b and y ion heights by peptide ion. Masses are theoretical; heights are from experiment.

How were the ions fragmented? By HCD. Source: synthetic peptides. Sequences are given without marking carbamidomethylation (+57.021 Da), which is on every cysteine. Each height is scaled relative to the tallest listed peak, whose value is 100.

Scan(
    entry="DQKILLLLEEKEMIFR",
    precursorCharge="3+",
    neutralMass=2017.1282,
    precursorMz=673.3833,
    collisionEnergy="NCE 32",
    peak_list=[(175.119, 30, "y1"), (244.093, 59, "b2"), (322.187, 18, "y2"), (356.224, 10, "b6^2"), (372.188, 20, "b3"), (412.228, 24, "y6^2"), (435.271, 16, "y3"), (469.308, 6, "b8^2"), (476.750, 13, "y7^2"), (485.272, 43, "b4"), (541.271, 13, "y8^2"), (566.312, 48, "y4"), (597.813, 41, "y9^2"), (654.355, 58, "y10^2"), (695.354, 76, "y5"), (710.897, 67, "y11^2"), (767.439, 100, "y12^2"), (823.449, 40, "y6"), (823.981, 95, "y13^2"), (888.029, 70, "y14^2"), (937.608, 7, "b8"), (952.492, 40, "y7"), (1081.535, 49, "y8"), (1194.619, 33, "y9"), (1307.703, 16, "y10"), (1420.787, 5, "y11")]
)

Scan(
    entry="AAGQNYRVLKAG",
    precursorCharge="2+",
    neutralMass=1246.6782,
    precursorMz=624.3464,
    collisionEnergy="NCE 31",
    peak_list=[(143.081, 24, "b2"), (147.076, 8, "y2"), (200.103, 7, "b3"), (275.171, 44, "y3"), (328.162, 7, "b4"), (381.188, 8, "b7^2"), (388.255, 6, "y4"), (430.722, 16, "b8^2"), (442.204, 5, "b5"), (487.264, 4, "b9^2"), (524.799, 7, "y9^2"), (551.312, 24, "b10^2"), (553.309, 43, "y10^2"), (586.830, 100, "b11^2"), (588.828, 20, "y11^2"), (643.425, 8, "y6"), (761.369, 12, "b7"), (806.488, 13, "y7"), (860.437, 31, "b8"), (920.531, 26, "y8"), (973.521, 93, "b9"), (1101.616, 9, "b10"), (1105.611, 19, "y10")]
)

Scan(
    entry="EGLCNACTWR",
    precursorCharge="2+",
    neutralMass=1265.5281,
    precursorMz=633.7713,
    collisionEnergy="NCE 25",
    peak_list=[(175.119, 28, "y1"), (187.071, 23, "b2"), (300.155, 14, "b3"), (361.198, 30, "y2"), (404.182, 2, "y6^2"), (460.186, 7, "b4"), (462.246, 48, "y3"), (484.197, 61, "y7^2"), (540.739, 21, "y8^2"), (569.250, 6, "y9^2"), (574.229, 4, "b5"), (622.277, 98, "y4"), (645.266, 4, "b6"), (693.314, 71, "y5"), (805.297, 2, "b7"), (807.357, 100, "y6"), (906.344, 1, "b8"), (967.387, 76, "y7"), (1080.471, 4, "y8"), (1137.493, 3, "y9")]
)

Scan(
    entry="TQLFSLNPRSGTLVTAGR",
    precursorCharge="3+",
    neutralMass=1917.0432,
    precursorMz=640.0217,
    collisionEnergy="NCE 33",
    peak_list=[(175.119, 4, "y1"), (230.114, 48, "b2"), (343.198, 8, "b3"), (404.225, 2, "y4"), (503.294, 2, "y5"), (557.820, 11, "y11^2"), (614.841, 9, "y12^2"), (671.383, 10, "y13^2"), (714.900, 39, "y14^2"), (774.447, 2, "y8"), (788.434, 79, "y15^2"), (844.976, 100, "y16^2"), (861.479, 21, "y9"), (901.478, 3, "b8"), (909.005, 1, "y17^2")]
)

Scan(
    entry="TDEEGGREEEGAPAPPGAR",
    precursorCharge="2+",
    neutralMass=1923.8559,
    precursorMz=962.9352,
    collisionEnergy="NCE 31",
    peak_list=[(175.119, 16, "y1"), (217.082, 3, "b2"), (497.283, 19, "y5"), (665.373, 19, "y7"), (725.855, 27, "y15^2"), (745.311, 4, "b7"), (790.377, 14, "y16^2"), (793.432, 16, "y9"), (854.898, 100, "y17^2"), (922.474, 8, "y10"), (1003.396, 6, "b9"), (1051.517, 6, "y11"), (1132.439, 7, "b10"), (1180.559, 5, "y12"), (1260.497, 14, "b12"), (1428.587, 12, "b14"), (1750.751, 5, "b18")]
)

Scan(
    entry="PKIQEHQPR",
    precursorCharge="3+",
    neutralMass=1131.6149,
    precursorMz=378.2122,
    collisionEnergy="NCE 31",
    peak_list=[(175.119, 49, "y1"), (226.155, 15, "b2"), (269.148, 15, "y4^2"), (272.172, 67, "y2"), (397.699, 20, "y6^2"), (400.230, 43, "y3"), (454.241, 54, "y7^2"), (518.288, 100, "y8^2"), (537.289, 51, "y4"), (666.332, 56, "y5"), (794.390, 60, "y6"), (907.474, 20, "y7")]
)

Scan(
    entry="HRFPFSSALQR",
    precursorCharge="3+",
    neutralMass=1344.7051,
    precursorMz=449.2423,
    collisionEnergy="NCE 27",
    peak_list=[(147.587, 2, "b2^2"), (175.119, 15, "y1"), (208.634, 2, "y3^2"), (221.121, 16, "b3^2"), (244.153, 2, "y4^2"), (269.648, 21, "b4^2"), (287.669, 3, "y5^2"), (294.167, 11, "b2"), (303.178, 17, "y2"), (331.185, 2, "y6^2"), (343.182, 61, "b5^2"), (386.698, 42, "b6^2"), (416.262, 43, "y3"), (430.214, 22, "b7^2"), (441.236, 25, "b3"), (453.246, 9, "y8^2"), (465.733, 13, "b8^2"), (487.299, 46, "y4"), (522.275, 6, "b9^2"), (526.780, 6, "y9^2"), (574.331, 70, "y5"), (586.304, 3, "b10^2"), (604.830, 22, "y10^2"), (661.363, 100, "y6"), (685.357, 19, "b5"), (772.389, 7, "b6"), (808.431, 13, "y7"), (859.421, 3, "b7"), (905.484, 3, "y8"), (930.458, 7, "b8")]
)

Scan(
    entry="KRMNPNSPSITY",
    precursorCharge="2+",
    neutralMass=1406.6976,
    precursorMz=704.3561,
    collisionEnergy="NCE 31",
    peak_list=[(182.081, 35, "y1"), (283.129, 100, "y2"), (285.203, 5, "b2"), (396.213, 4, "y3"), (414.711, 15, "b7^2"), (416.244, 5, "b3"), (463.237, 15, "b8^2"), (506.753, 66, "b9^2"), (530.287, 39, "b4"), (563.295, 62, "b10^2"), (580.298, 31, "y5"), (613.819, 65, "b11^2"), (627.340, 7, "b5"), (741.382, 29, "b6"), (828.414, 59, "b7"), (878.425, 11, "y8"), (925.467, 4, "b8"), (1012.499, 31, "b9"), (1125.583, 57, "b10"), (1226.631, 6, "b11")]
)